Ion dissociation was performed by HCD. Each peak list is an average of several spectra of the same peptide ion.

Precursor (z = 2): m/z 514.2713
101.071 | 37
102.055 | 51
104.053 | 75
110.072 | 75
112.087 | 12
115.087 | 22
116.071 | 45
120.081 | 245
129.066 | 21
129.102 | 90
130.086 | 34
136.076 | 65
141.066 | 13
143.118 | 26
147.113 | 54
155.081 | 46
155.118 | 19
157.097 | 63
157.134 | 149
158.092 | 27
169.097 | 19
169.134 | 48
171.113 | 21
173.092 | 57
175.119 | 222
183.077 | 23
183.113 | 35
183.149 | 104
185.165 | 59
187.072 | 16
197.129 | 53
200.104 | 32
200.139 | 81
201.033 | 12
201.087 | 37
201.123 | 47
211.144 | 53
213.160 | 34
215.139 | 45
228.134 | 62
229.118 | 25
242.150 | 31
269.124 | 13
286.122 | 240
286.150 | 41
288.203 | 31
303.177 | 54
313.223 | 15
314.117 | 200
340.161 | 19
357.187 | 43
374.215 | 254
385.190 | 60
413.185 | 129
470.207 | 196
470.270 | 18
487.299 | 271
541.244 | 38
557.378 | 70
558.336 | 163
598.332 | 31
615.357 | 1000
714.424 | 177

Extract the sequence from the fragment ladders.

For the precursor at m/z 514.2713 in charge state 2+, the neutral mass is 1026.528 Da.

y series, read from the C-terminus, starting from water plus a proton (19.018):
y1 175.119: +156.101 = R
y2 303.177: +128.058 = Q
y3 374.215: +71.038 = A
y4 487.299: +113.084 = L/I
y5 558.336: +71.037 = A
y6 615.357: +57.021 = G
y7 714.424: +99.067 = V
From the final y ion to the full peptide (MH+): 313.11 = an unread stretch

b-ion ladder, read starting at the N-terminus, from a single proton (1.007):
b? 201.033: +200.026 = an unread stretch
b? 314.117: +113.084 = L/I
b? 413.185: +99.068 = V
b? 470.207: +57.022 = G
b? 541.244: +71.037 = A

What the steps support is [gap 200.026]LVGALAQR; they leave the rest open. Any L could be I.

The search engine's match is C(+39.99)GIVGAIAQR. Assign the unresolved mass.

Gap 200.026 -> C(+39.99)G (200.026)
Whole peptide: calculated 1026.528 Da, measured 1026.528.

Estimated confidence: 99%
Peak identities: [(615.357, "y6"), (487.299, "y4"), (374.215, "y3"), (286.122, "a3"), (175.119, "y1"), (314.117, "b3"), (470.207, "b5"), (714.424, "y7"), (558.336, "y5"), (413.185, "b4"), (129.102, "internal VG-CO"), (157.097, "internal VG"), (228.134, "internal VGA"), (385.190, "a4"), (185.165, "internal IV-CO"), (303.177, "y2"), (357.187, "y3-NH3"), (286.150, "y2-NH3"), (541.244, "b6"), (101.071, "Imm-Q"), (213.160, "internal IV"), (200.104, "internal AQ"), (242.150, "internal GAI"), (598.332, "y6-NH3"), (158.092, "y1-NH3"), (143.118, "internal GI-CO"), (171.113, "internal GI"), (129.066, "internal GA"), (470.270, "y4-NH3"), (112.087, "Imm-R-NH3"), (201.033, "b2")]